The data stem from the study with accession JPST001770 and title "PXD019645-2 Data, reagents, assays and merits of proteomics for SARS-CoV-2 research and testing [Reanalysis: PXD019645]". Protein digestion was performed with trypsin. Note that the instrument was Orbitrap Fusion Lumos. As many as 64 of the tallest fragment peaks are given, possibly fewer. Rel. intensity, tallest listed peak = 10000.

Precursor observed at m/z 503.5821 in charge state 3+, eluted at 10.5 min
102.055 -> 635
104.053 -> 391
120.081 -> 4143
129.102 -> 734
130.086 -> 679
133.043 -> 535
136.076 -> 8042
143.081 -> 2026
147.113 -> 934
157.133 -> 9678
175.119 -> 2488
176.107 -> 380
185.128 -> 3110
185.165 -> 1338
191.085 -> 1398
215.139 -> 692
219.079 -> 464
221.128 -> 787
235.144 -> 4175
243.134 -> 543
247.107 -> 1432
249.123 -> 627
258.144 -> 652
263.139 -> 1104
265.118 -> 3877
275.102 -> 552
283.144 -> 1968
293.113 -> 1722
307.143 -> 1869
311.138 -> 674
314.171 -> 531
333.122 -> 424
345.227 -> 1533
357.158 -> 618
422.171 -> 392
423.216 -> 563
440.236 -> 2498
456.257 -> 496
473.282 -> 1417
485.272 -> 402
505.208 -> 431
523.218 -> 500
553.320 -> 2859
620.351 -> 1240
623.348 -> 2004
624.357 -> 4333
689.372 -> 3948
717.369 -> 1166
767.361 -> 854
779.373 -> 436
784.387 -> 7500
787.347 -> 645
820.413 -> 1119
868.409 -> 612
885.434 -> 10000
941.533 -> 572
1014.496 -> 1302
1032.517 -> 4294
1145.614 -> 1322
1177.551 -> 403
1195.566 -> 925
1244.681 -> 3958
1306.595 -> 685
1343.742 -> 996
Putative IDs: {"ALEYFTC[Carbamidomethyl]ALQHR": "very strong"}
Modified residues: carbamidomethylation on C7
Chemical formula: C67H101N19O19S
Monoisotopic mass: 1507.7242 Da
Matched intensity: 62%
Bond coverage: 8 of 11
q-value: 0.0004
Measured neutral mass: 1507.724 Da
Fragment matches:
| m/z | ion |
|---|---|
| 102.055 | imm E |
| 120.081 | imm F |
| 133.043 | imm C(cam) |
| 136.076 | imm Y |
| 157.133 | a2 |
| 175.119 | y1 |
| 185.128 | b2 |
| 215.139 | LE-CO internal |
| 221.128 | FT-CO internal |
| 243.134 | LE internal |
| 249.123 | FT internal |
| 265.118 | EY-CO internal |
| 275.102 | EY-H2O internal |
| 283.144 | YF-CO internal |
| 293.113 | EY internal |
| 311.138 | YF internal |
| 314.171 | b3 |
| 333.122 | TC[Carbamidomethyl]A internal |
| 440.236 | y3 |
| 553.320 | y4 |
| 624.357 | y5 |
| 767.361 | y6-NH3 |
| 784.387 | y6 |
| 868.409 | y7-NH3 |
| 885.434 | y7 |
| 1014.496 | y8-H2O |
| 1177.551 | y9-H2O |
| 1195.566 | y9 |
| 1306.595 | y10-H2O |